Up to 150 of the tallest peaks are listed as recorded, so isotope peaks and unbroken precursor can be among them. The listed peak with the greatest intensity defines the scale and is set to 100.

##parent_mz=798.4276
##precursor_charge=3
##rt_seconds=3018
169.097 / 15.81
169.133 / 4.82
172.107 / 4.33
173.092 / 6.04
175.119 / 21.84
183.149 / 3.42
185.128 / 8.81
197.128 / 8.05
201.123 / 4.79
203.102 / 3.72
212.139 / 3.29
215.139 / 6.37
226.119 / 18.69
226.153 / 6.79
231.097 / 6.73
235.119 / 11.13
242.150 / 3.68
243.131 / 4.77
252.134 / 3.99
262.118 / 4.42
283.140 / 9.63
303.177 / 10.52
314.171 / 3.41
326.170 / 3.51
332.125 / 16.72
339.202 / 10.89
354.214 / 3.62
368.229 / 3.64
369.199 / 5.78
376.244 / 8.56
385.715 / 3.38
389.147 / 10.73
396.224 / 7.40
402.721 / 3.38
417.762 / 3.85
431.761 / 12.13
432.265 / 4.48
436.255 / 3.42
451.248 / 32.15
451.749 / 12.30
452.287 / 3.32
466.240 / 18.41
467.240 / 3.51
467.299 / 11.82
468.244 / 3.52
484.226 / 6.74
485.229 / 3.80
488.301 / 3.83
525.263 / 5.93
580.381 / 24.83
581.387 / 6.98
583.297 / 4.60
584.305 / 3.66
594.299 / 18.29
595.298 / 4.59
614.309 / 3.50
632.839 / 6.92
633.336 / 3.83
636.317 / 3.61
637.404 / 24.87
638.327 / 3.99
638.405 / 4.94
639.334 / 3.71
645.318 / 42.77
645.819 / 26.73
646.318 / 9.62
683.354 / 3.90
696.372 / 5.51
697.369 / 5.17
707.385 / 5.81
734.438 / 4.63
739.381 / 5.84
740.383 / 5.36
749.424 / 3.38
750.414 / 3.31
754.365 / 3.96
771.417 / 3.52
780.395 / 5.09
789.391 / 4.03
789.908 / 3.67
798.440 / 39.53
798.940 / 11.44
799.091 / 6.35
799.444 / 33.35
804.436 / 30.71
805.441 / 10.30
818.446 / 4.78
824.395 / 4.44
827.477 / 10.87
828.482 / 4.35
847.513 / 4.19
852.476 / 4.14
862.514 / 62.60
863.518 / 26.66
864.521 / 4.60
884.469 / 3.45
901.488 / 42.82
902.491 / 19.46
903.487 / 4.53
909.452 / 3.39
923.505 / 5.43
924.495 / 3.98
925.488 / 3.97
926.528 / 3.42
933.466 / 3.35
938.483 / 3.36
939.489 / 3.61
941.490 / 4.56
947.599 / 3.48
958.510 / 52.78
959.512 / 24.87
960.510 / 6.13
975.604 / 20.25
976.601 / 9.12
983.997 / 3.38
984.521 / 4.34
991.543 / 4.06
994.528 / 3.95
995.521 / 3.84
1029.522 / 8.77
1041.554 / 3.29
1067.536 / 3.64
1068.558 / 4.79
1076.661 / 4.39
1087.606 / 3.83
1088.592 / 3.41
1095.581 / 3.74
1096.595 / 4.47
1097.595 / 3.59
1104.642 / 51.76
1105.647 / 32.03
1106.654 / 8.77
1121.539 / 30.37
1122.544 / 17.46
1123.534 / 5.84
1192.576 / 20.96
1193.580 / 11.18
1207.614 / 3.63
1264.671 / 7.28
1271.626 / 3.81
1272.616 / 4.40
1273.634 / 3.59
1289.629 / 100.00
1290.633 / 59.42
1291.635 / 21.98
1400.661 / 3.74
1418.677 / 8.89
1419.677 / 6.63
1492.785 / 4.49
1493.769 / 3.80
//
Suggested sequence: KPQIIGPQIEPAM[+31.9898]GPPLQYQR
Posterior probability: 0.90
Calculated mass: 2392.2573 Da
Error: +1.5 ppm
Cleavages seen: 18 of 20
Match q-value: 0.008
Observed mass: 2392.261 Da
Stretches of unproven order: K1-P2, P7-Q8
Ion assignments: [(175.119, "y1"), (303.177, "y2"), (466.240, "y3"), (594.299, "y4"), (707.385, "y5"), (804.436, "y6"), (402.721, "y6^2"), (901.488, "y7"), (451.248, "y7^2"), (958.510, "y8"), (1121.539, "y9"), (1192.576, "y10"), (1289.629, "y11"), (645.318, "y11^2"), (1418.677, "y12"), (226.153, "b2"), (354.214, "b3"), (467.299, "b4"), (580.381, "b5"), (637.404, "b6"), (862.514, "b8"), (431.761, "b8^2"), (975.604, "b9"), (488.301, "b9^2"), (1104.642, "b10"), (1492.785, "b14"), (884.469, "y7-17"), (941.490, "y8-17"), (1400.661, "y12-18"), (169.097, "b3-17^2"), (1087.606, "b10-17"), (947.599, "a9"), (226.119, "internal-PQ"), (242.150, "internal-QI"), (252.134, "internal-GPP"), (283.140, "internal-GPQ"), (332.125, "internal-PAM[+31.9898]"), (339.202, "internal-PQI"), (389.147, "internal-PAM[+31.9898]G"), (396.224, "internal-IGPQ"), (436.255, "internal-PPLQ"), (452.287, "internal-PQII"), (468.244, "internal-PQIE"), (432.265, "b8^2 iso1"), (451.749, "y7^2 iso1"), (467.240, "y3 iso1"), (581.387, "b5 iso1"), (595.298, "y4 iso1"), (638.405, "b6 iso1"), (645.819, "y11^2 iso1"), (646.318, "y11^2 iso2"), (805.441, "y6 iso1"), (863.518, "b8 iso1"), (864.521, "b8 iso2"), (902.491, "y7 iso1"), (903.487, "y7 iso2"), (959.512, "y8 iso1"), (960.510, "y8 iso2"), (976.601, "b9 iso1"), (1105.647, "b10 iso1"), (1106.654, "b10 iso2"), (1122.544, "y9 iso1"), (1193.580, "y10 iso1"), (1290.633, "y11 iso1"), (1291.635, "y11 iso2"), (1419.677, "y12 iso1")]

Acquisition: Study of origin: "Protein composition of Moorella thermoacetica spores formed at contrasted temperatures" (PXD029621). The sample comes from Moorella thermoacetica ATCC 39073. Sample conditions: strain: ATCC 39073; material: spores; treatment: sporulation at 55 °C; medium: meat liver agar; extract: total spore protein extract. Protease for the digest: trypsin. Data were collected with HCD fragmentation on Exactive Plus.